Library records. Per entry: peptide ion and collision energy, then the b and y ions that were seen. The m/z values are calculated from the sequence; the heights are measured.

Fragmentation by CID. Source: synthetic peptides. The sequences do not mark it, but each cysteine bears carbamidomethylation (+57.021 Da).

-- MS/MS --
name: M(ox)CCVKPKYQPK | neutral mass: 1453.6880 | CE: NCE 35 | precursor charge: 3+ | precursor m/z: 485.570
mz | rel. int. | label
147.11 | 10 | y1
244.17 | 168 | y2
268.15 | 25 | y4 2+
308.07 | 152 | b2
332.19 | 30 | y5 2+
348.14 | 21 | b5 2+
372.22 | 32 | y3
380.72 | 910 | y6 2+
396.66 | 6 | b6 2+
444.77 | 362 | y7 2+
460.71 | 39 | b7 2+
468.10 | 146 | b3
494.30 | 182 | y8 2+
535.29 | 193 | y4
542.24 | 27 | b8 2+
567.17 | 181 | b4
574.32 | 999 | y9 2+
606.27 | 182 | b9 2+
654.33 | 741 | y10 2+
654.80 | 741 | b10 2+
663.38 | 205 | y5
695.27 | 28 | b5
760.44 | 368 | y6
792.32 | 8 | b6
888.53 | 18 | y7
920.42 | 3 | b7
987.60 | 3 | y8
1083.48 | 4 | b8
1147.63 | 1 | y9

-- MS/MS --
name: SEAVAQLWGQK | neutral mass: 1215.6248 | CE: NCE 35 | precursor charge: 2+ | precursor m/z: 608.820
mz | rel. int. | label
217.08 | 195 | b2
275.17 | 21 | y2
288.12 | 355 | b3
316.18 | 12 | y5 2+
332.19 | 431 | y3
387.19 | 265 | b4
415.73 | 51 | y7 2+
458.22 | 167 | b5
465.26 | 16 | y8 2+
500.78 | 279 | y9 2+
518.27 | 554 | y4
565.30 | 30 | y10 2+
586.28 | 189 | b6
631.36 | 241 | y5
699.37 | 342 | b7
759.41 | 398 | y6
830.45 | 999 | y7
885.45 | 404 | b8
929.52 | 218 | y8
942.47 | 54 | b9
1000.56 | 310 | y9
1070.53 | 173 | b10

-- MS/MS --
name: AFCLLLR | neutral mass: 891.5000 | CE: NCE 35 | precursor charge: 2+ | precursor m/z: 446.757
mz | rel. int. | label
175.12 | 82 | y1
219.11 | 242 | b2
257.69 | 1 | y4 2+
288.20 | 218 | y2
337.70 | 362 | y5 2+
379.14 | 303 | b3
401.29 | 239 | y3
411.24 | 83 | y6 2+
492.23 | 82 | b4
514.37 | 398 | y4
605.31 | 168 | b5
674.40 | 999 | y5
718.40 | 117 | b6
821.47 | 4 | y6

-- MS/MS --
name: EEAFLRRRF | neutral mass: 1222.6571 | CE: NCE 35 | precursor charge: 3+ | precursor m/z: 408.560
mz | rel. int. | label
166.09 | 81 | y1
239.65 | 49 | y3 2+
259.09 | 83 | b2
317.70 | 24 | y4 2+
322.19 | 10 | y2
330.13 | 42 | b3
374.24 | 76 | y5 2+
447.77 | 108 | y6 2+
451.75 | 33 | b7 2+
477.20 | 13 | b4
478.29 | 10 | y3
483.29 | 999 | y7 2+
529.80 | 274 | b8 2+
547.81 | 213 | y8 2+
746.38 | 5 | b6
902.48 | 5 | b7

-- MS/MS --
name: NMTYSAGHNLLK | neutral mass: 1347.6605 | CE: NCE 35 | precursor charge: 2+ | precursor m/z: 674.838
mz | rel. int. | label
246.09 | 259 | b2
260.20 | 110 | y2
341.21 | 17 | y6 2+
347.14 | 163 | b3
373.28 | 67 | y3
420.24 | 89 | y8 2+
487.32 | 213 | y4
501.77 | 125 | y9 2+
510.20 | 389 | b4
545.24 | 65 | b10 2+
552.30 | 623 | y10 2+
597.23 | 46 | b5
601.78 | 27 | b11 2+
617.82 | 245 | y11 2+
624.38 | 164 | y5
668.27 | 16 | b6
681.40 | 301 | y6
725.29 | 19 | b7
752.44 | 421 | y7
839.47 | 999 | y8
862.35 | 115 | b8
976.39 | 75 | b9
1002.54 | 870 | y9
1089.48 | 172 | b10
1103.58 | 738 | y10
1202.56 | 314 | b11
1234.62 | 3 | y11

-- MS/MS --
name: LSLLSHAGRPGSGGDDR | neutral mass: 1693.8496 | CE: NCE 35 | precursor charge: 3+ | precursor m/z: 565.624
mz | rel. int. | label
175.12 | 78 | y1
201.12 | 56 | b2
203.09 | 3 | y3 2+
231.60 | 3 | y4 2+
260.11 | 2 | y5 2+
290.15 | 465 | y2
303.63 | 2 | y6 2+
314.21 | 60 | b3
332.14 | 3 | y7 2+
380.66 | 15 | y8 2+
390.22 | 5 | b8 2+
405.17 | 7 | y3
427.29 | 29 | b4
458.72 | 23 | y9 2+
462.19 | 19 | y4
468.27 | 79 | b9 2+
487.23 | 228 | y10 2+
514.32 | 19 | b5
516.80 | 36 | b10 2+
519.22 | 17 | y5
522.74 | 281 | y11 2+
545.31 | 32 | b11 2+
588.83 | 12 | b12 2+
591.27 | 237 | y12 2+
606.25 | 12 | y6
617.34 | 12 | b13 2+
634.79 | 738 | y13 2+
645.85 | 5 | b14 2+
651.38 | 36 | b6
663.27 | 14 | y7
691.33 | 333 | y14 2+
703.36 | 999 | b15 2+
722.42 | 71 | b7
747.87 | 181 | y15 2+
760.32 | 180 | y8
760.88 | 180 | b16 2+
779.44 | 13 | b8
791.39 | 116 | y16 2+
916.42 | 1 | y9
935.54 | 36 | b9
973.44 | 2 | y10
1032.59 | 3 | b10
1044.48 | 1 | y11

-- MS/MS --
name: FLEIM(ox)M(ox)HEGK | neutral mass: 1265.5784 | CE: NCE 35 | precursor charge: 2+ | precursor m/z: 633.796
mz | rel. int. | label
204.13 | 167 | y2
261.16 | 545 | b2
309.14 | 12 | y5 2+
333.18 | 188 | y3
382.66 | 23 | y6 2+
390.20 | 636 | b3
439.20 | 116 | y7 2+
467.71 | 18 | b7 2+
470.24 | 233 | y4
503.29 | 967 | b4
503.72 | 967 | y8 2+
532.23 | 53 | b8 2+
560.26 | 613 | y9 2+
560.74 | 613 | b9 2+
617.27 | 433 | y5
650.32 | 56 | b5
764.31 | 757 | y6
797.36 | 69 | b6
877.39 | 899 | y7
934.42 | 246 | b7
1006.43 | 999 | y8
1063.46 | 472 | b8
1119.52 | 61 | y9
1120.48 | 124 | b9

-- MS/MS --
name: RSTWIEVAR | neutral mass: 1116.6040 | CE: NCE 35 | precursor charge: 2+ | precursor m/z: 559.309
mz | rel. int. | label
175.12 | 215 | y1
244.14 | 19 | b2
246.16 | 26 | y2
266.14 | 9 | b4 2+
294.18 | 1 | y5 2+
322.68 | 9 | b5 2+
345.19 | 574 | b3
345.22 | 574 | y3
387.20 | 25 | b6 2+
387.22 | 25 | y6 2+
436.73 | 18 | b7 2+
437.74 | 1 | y7 2+
472.25 | 18 | b8 2+
474.27 | 78 | y4
481.26 | 2 | y8 2+
531.27 | 92 | b4
587.35 | 102 | y5
644.35 | 168 | b5
773.39 | 999 | b6
773.43 | 999 | y6
872.46 | 283 | b7
874.48 | 174 | y7
943.50 | 487 | b8
961.51 | 404 | y8